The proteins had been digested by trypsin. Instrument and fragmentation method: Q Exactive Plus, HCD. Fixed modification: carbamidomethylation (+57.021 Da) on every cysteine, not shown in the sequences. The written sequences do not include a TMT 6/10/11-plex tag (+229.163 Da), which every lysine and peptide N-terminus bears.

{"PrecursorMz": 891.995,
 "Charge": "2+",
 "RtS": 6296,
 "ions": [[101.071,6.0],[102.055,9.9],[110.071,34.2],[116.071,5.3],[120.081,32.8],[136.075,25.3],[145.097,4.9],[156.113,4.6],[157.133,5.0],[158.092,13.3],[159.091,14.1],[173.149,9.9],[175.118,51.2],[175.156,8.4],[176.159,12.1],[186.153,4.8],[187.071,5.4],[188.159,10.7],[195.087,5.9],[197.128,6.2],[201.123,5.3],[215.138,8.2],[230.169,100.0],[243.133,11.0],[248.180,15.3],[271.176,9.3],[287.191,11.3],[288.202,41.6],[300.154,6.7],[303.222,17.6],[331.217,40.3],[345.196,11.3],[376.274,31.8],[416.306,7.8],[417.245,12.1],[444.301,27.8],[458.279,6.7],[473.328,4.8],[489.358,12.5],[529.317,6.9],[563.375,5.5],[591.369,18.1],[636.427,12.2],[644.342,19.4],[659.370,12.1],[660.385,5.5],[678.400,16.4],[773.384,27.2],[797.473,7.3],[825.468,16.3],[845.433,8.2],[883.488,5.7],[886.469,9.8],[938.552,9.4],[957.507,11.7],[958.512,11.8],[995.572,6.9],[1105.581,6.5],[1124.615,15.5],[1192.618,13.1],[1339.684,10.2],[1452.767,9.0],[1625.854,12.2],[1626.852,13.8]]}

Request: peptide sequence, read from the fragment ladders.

Neutral mass 1781.975 Da (precursor m/z 891.995, 2+).

y series from the C-terminal end, starting value H2O + H+ (19.018):
y1 175.118: +156.100 = R
y2 288.202: +113.084 = L/I
y3 417.245: +129.043 = E
y5 659.370: +242.125 = a mass that would fit E + L/I
y(n) 845.433: +186.063 = a mass that would fit W, or A + D, or E + G
y(n) 958.512: +113.079 = L/I
y(n) 1105.581: +147.069 = F
y(n) 1192.618: +87.037 = S
y(n) 1339.684: +147.066 = F
y(n) 1452.767: +113.083 = L/I
Beyond the last y ion, up to the whole peptide (MH+): 330.22 = T with the terminal +229.16

With a proton (1.007) as the starting point, the b ladder from the N-terminus reads:
b1 331.217: +330.210 = T with the terminal +229.16
b2 444.301: +113.084 = L/I
b3 591.369: +147.068 = F
b4 678.400: +87.031 = S
b5 825.468: +147.068 = F
b6 938.552: +113.084 = L/I
b7 995.572: +57.020 = G
b8 1124.615: +129.043 = E

Sequence with mass gaps: TLFSFLGE[242.125 Da]ELR. Each L may be isoleucine.

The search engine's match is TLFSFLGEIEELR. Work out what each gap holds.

- IE: calculated 242.127, observed 242.125
The peptide's calculated mass is 1781.977 Da.

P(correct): 99%
Matched peaks: 230.169 is intact tag, 175.118 is y1, 288.202 is y2, 331.217 is b1, 120.081 is F immonium, 444.301 is b2, 591.369 is b3, 303.222 is a1, 678.400 is b4, 825.468 is b5, 1124.615 is b8, 158.092 is y1-NH3, 1192.618 is y10, 417.245 is y3, 659.370 is y5, 958.512 is y8, 243.133 is internal EI, 1339.684 is y11, 102.055 is E immonium, 938.552 is b6, 271.176 is y2-NH3, 1452.767 is y12, 215.138 is internal EI-CO, 845.433 is y7, 416.306 is a2, 797.473 is a5, 995.572 is b7, 300.154 is internal LGE, 1105.581 is y9, 660.385 is b4-H2O, 563.375 is a3, 187.071 is internal GE